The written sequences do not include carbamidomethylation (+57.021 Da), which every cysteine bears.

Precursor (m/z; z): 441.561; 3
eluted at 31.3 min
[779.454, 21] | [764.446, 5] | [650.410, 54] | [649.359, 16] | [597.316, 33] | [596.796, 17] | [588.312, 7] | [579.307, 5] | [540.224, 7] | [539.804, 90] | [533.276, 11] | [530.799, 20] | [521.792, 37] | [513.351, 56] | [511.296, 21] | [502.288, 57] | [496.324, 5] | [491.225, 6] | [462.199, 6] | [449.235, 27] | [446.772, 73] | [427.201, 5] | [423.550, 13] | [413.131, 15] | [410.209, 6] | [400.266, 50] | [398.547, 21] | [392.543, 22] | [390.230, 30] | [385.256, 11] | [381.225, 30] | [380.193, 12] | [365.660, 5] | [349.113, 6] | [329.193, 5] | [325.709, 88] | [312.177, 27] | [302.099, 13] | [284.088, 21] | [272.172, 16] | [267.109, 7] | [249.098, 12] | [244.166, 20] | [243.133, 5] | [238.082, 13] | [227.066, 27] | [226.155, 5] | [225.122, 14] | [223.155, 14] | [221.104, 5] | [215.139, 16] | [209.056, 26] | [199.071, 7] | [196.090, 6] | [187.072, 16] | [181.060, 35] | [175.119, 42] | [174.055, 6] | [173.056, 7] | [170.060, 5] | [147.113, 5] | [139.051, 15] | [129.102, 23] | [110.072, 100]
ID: EN(deam)GELEHIRPK (99%)
Mods: deamidation on N2 | Chemical formula: C56H91N17O20 | Calculated mass: 1321.6626 Da | Matched intensity: 69% | Bond coverage: 10 of 10 | Organism: Homo sapiens | Residues the ladder does not order: none
Explained peaks: 110.072 -> Imm-H; 129.102 -> y1-H2O; 147.113 -> y1; 173.056 -> internal N(deam)G; 187.072 -> internal GE; 215.139 -> internal EL-CO; 225.122 -> internal EL-H2O; 226.155 -> y2-H2O; 227.066 -> b2-H2O; 243.133 -> internal EL; 244.166 -> y2; 249.098 -> internal EH-H2O; 267.109 -> internal EH; 284.088 -> b3-H2O; 302.099 -> b3; 325.709 -> y5 2+; 380.193 -> internal LEH; 381.225 -> y6-H2O 2+; 390.230 -> y6 2+; 398.547 -> y10 3+; 400.266 -> y3; 413.131 -> b4-H2O; 446.772 -> y7 2+; 496.324 -> y4-NH3; 502.288 -> y8-H2O 2+; 511.296 -> y8 2+; 513.351 -> y4; 530.799 -> y9-H2O 2+; 539.804 -> y9 2+; 588.312 -> y10-H2O 2+; 597.316 -> y10 2+; 650.410 -> y5; 779.454 -> y6

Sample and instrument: The sample material stems from Homo sapiens. Precursor fragmentation: HCD.